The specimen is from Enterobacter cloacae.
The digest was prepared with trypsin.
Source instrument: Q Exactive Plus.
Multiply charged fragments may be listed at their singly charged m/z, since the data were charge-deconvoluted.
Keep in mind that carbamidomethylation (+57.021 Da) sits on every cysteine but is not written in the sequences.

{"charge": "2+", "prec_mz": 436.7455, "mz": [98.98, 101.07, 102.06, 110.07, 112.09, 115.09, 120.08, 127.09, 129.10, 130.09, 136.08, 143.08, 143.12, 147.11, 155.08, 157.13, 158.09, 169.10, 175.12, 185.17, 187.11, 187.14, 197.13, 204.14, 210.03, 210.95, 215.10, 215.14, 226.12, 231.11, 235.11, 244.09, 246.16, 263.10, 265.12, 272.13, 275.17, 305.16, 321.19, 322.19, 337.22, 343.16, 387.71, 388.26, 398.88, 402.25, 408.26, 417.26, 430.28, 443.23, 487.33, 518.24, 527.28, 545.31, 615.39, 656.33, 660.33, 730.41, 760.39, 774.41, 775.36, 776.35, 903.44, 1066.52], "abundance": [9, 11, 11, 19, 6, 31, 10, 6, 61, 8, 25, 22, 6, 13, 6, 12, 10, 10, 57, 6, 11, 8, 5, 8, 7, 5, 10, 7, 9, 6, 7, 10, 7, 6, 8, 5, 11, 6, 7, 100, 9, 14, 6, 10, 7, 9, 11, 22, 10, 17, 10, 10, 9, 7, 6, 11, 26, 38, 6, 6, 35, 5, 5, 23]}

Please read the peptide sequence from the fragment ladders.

The uncharged mass of the precursor at m/z 436.7455 (2+) is 871.476 Da.

y series, read from the C-terminus, starting from water plus a proton (19.018):
y1 147.11: +128.09 = K
y2 204.14: +57.03 = G
y3 275.17: +71.03 = A
y4 388.26: +113.09 = L/I
y5 487.33: +99.07 = V
y6 615.39: +128.06 = Q
y7 730.41: +115.02 = D
Spacing between the final y ion and MH+: 142.07 = a gap consistent with A + A

From these steps alone: <142.07>DQVLAGK. L = Leu or Ile.

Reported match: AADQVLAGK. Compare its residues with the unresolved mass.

142.07: AA, 142.074 by calculation
Its calculated mass is 871.476 Da, and the precursor gives 871.476.

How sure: 99%
Explained peaks:
| m/z | ion |
|---|---|
| 129.10 | y1-H2O |
| 730.41 | y7 |
| 115.09 | a2 |
| 143.08 | b2 |
| 147.11 | y1 |
| 275.17 | y3 |
| 101.07 | Q immonium |
| 187.11 | y2-NH3 |
| 388.26 | y4 |
| 487.33 | y5 |
| 204.14 | y2 |
| 130.09 | y1-NH3 |
| 615.39 | y6 |